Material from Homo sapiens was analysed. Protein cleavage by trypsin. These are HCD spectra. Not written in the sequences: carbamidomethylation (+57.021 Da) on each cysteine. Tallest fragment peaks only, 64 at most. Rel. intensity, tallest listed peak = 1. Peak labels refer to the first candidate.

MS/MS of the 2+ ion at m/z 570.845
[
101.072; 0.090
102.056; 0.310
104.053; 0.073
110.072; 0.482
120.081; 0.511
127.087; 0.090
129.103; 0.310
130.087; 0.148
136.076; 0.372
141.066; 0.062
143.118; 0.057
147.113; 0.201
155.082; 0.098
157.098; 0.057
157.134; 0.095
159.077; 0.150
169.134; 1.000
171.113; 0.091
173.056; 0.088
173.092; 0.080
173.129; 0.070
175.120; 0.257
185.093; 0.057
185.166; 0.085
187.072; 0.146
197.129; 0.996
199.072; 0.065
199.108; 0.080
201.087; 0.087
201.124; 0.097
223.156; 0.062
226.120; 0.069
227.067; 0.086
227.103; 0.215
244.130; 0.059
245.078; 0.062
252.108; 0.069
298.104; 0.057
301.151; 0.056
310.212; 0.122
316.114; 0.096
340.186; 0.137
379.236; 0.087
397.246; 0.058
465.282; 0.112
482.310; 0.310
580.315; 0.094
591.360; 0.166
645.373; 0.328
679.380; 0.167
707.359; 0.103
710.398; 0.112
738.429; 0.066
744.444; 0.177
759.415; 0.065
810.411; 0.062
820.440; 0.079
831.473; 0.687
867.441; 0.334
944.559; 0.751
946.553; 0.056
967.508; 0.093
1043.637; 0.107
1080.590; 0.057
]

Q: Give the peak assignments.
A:
ion	m/z
y1+	175.120
y4+	482.310
y5+	645.373
y6+	744.444
y7+	831.473
y8+	944.559
y9+	1043.637
b2+	197.129
b3+	310.212
b4+	397.246
y4-NH3+	465.282
b4-H2O+	379.236
a2+	169.134
internal IS-CO	173.129
internal IS	201.124
Imm-Y	136.076

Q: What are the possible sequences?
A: PVISVYPPIR
Match confidence: 0.99

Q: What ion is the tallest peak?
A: The peak at m/z 169.134 comes from a2+, that is, the first 2 residues (PV), charge 1+, minus CO.

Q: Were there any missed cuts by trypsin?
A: Zero.

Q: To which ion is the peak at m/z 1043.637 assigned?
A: What appears at m/z 1043.637 is y9+, namely the last 9 residues (VISVYPPIR), charge 1+.

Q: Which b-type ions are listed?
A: b2, b3 and b4.